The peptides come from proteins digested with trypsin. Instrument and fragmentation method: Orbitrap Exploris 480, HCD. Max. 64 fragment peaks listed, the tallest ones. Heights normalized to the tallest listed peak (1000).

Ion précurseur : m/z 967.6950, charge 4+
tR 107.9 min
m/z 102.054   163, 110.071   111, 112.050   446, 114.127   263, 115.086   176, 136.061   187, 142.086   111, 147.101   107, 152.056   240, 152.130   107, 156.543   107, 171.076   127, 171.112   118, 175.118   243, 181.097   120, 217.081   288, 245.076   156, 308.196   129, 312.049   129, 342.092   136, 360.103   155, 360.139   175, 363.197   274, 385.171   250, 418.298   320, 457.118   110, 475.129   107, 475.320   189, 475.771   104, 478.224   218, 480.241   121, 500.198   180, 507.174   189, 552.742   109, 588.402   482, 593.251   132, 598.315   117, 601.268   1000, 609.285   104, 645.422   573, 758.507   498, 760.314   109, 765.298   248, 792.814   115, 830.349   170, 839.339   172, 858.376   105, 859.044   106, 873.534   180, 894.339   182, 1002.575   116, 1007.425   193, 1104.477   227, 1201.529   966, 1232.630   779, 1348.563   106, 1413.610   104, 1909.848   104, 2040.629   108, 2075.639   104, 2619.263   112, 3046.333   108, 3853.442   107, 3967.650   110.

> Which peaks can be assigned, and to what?
175.118 -> y1 +R | 363.197 -> y3 +TS | 478.224 -> y4 +D | 593.251 -> y5 +D | 765.298 -> y7 +GD | 894.339 -> y8 +E | 1007.425 -> y9 +L | 1104.477 -> y10 +P | 552.742 -> y10²⁺ | 1201.529 -> y11 +P | 601.268 -> y11²⁺ | 1348.563 -> y12 +M(ox) | 418.298 -> b1 +(tmtpro)-L | 475.320 -> b2 +G | 588.402 -> b3 +L | 645.422 -> b4 +G | 758.507 -> b5 +I | 873.534 -> b6 +D | 1002.575 -> b7 +E | 1232.630 -> b9 +DD | 1413.610 -> y13-CH4SO | 171.112 -> GL internal | 217.081 -> DT internal | 245.076 -> DE internal | 308.196 -> PPL internal | 342.092 -> DED-H2O internal | 360.103 -> DED internal | 360.139 -> TEE internal | 385.171 -> DPTA internal | 475.129 -> DEDD internal | 500.198 -> PTADD internal | 507.174 -> TEEM(ox) internal | 609.285 -> PPLEGD internal | 102.054 -> Imm-E

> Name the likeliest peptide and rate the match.
  (tmtpro)-LGLGIDEDDPTADDTSAAVTEEM(ox)PPLEGDDDTSR (99%)

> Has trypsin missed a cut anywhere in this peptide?
Missed cleavages: none.

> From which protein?
Heat shock protein HSP 90-alpha (HSP90AA1, P07900), residues 694 to 727.